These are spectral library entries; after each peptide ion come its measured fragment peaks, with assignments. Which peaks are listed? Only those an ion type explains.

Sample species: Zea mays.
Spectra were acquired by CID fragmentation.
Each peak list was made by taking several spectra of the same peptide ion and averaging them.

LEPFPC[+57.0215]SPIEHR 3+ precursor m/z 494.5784
312.173	12	y2
326.172	13	y5++
340.181	12	b3
360.687	14	y6-H2O++
381.510	17	y9+++
441.212	69	y3
471.215	14	int. EPFP
489.225	16	y8-H2O++
498.231	67	y8++
620.292	37	y10++
651.349	82	y5
738.382	100	y6
739.373	28	y6 13C
741.354	14	precursor++
898.409	30	y7
978.428	17	y8-NH3
995.456	84	y8
Reliability: secure